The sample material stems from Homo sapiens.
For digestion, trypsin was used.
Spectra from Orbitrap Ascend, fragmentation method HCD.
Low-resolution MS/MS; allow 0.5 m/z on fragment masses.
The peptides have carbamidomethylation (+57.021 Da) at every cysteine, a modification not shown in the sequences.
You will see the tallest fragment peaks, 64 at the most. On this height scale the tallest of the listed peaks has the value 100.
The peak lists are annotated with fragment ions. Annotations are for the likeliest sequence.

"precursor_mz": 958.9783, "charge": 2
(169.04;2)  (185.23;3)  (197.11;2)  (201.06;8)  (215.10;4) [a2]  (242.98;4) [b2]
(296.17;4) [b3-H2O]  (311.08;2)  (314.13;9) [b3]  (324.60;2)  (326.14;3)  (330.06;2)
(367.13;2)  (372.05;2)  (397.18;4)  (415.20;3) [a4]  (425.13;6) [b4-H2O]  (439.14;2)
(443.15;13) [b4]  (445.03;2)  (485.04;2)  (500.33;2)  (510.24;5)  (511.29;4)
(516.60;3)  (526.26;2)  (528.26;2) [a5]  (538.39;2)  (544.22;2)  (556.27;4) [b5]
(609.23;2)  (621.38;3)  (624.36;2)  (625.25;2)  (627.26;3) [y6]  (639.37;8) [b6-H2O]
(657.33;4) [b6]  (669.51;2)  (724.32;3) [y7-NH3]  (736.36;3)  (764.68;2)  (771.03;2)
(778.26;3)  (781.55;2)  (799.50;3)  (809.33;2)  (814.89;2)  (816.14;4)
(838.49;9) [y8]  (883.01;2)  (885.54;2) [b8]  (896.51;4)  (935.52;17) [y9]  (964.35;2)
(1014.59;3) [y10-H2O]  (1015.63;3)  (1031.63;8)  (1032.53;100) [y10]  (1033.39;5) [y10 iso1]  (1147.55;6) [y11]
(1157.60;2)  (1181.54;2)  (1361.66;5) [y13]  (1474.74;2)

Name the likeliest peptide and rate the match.
ELAEITLDPPPNCSAGPK[Label:13C(6)15N(2)] (confidence 0.99)